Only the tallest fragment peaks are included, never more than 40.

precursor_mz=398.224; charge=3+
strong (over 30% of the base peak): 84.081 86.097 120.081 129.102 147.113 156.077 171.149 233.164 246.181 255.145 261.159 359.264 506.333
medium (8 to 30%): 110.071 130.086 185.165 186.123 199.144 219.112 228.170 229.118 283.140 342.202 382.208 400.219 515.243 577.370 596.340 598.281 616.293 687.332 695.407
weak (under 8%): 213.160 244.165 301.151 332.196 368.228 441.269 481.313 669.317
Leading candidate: N[Deamidated]GKVDTAFIVK (secure)
Modified residues: deamidation on N1
Formula: C54H89N13O17
Intensity explained: 68%
Backbone bonds with an ion: 8 of 10
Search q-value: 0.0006
Neutral mass: 1191.650 Da
Order taken from the database: N1-K3
Assigned peaks:
84.081: immonium K-NH3
86.097: immonium L/I
120.081: immonium F
129.102: y1-H2O+
130.086: y1-NH3+
147.113: y1+
185.165: internal IV-CO
186.123: internal GK
213.160: internal IV
219.112: internal AF
228.170: y2-H2O+
233.164: internal FI-CO
246.181: y2+
261.159: internal FI
283.140: b3-H2O+
301.151: b3+
332.196: internal AFI
359.264: y3+
382.208: b4-H2O+
400.219: b4+
506.333: y4+
515.243: b5+
577.370: y5+
598.281: b6-H2O+
616.293: b6+
669.317: b7-H2O+
687.332: b7+

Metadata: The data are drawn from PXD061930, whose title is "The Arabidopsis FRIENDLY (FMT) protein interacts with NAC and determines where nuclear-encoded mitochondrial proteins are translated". Species sampled: Arabidopsis thaliana. Seedlings grown 8 days in liquid medium, labelled 6 h with 100 µM biotin (optionally 1 h cycloheximide pre-treatment); streptavidin purification of biotinylated proteins, on-bead trypsin digestion; EASY-nLC 1000 with Q Exactive Plus. The sample: material: seedlings; time: 8 days growth, 6 h biotin labelling; medium: liquid medium; extract: streptavidin-purified biotinylated proteins, on-bead trypsin digest. Cleaved with trypsin. Recorded on Q Exactive Plus.